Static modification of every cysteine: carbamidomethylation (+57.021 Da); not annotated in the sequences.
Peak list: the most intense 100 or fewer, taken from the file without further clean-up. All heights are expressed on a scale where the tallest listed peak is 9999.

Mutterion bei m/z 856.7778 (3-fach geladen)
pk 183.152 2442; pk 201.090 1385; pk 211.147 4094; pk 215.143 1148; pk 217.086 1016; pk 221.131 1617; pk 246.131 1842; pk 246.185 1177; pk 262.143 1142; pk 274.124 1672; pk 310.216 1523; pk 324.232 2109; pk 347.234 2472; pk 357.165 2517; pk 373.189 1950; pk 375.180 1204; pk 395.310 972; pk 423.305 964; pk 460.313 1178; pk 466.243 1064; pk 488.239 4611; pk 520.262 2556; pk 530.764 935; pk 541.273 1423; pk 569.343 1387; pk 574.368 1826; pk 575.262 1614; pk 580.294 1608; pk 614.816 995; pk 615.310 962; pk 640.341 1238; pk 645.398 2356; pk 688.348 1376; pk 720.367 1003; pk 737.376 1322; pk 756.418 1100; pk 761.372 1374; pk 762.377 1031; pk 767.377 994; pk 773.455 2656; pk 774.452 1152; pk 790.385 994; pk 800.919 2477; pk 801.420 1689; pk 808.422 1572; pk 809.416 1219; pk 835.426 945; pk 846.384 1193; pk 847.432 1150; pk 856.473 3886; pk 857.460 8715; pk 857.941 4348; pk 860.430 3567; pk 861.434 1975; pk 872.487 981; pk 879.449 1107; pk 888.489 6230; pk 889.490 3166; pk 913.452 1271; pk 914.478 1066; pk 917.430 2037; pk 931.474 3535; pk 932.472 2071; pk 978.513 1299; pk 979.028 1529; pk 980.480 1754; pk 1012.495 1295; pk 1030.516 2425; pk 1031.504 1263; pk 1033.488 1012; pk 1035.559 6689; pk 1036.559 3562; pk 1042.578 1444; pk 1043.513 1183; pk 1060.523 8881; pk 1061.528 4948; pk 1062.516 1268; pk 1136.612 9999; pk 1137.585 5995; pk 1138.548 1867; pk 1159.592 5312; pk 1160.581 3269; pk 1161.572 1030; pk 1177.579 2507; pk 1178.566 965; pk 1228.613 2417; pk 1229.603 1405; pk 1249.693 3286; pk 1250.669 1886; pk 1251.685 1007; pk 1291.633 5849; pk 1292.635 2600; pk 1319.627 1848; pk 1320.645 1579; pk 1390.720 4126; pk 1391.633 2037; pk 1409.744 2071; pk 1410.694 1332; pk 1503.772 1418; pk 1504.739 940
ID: FPFQPGSVAEVCITFDQANLTVK (98%)
Mods: only the fixed ones; Formula: C117H178N28O35S; Theoretical neutral mass: 2567.2730 Da; Error: +15.0 ppm; Bonds covered: 16 of 22; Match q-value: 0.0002; Termini: one end was not made by the enzyme; Order taken from the database: F1-Q4, P5-S7, V22-K23
Assignments:
246.185  y2
347.234  y3
373.189  internal PFQ
460.313  y4
520.262  b4
574.368  y5
645.398  y6
761.372  b7
762.377  b7 isotope
773.455  y7
774.452  y7 isotope
860.430  b8
861.434  b8 isotope
888.489  y8
889.490  y8 isotope
931.474  b9
932.472  b9 isotope
1035.559  y9
1036.559  y9 isotope
1060.523  b10
1061.528  b10 isotope
1136.612  y10
1159.592  b11
1249.693  y11
1291.633  a12
1292.635  a12 isotope
1319.627  b12
1409.744  y12

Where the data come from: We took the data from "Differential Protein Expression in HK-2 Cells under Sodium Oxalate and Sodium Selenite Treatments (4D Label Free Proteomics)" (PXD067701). The sample material stems from Homo sapiens. Recorded for this sample: strain: HK-2; material: cells. For digestion, trypsin was used. Which instrument and fragmentation? Q Exactive and HCD.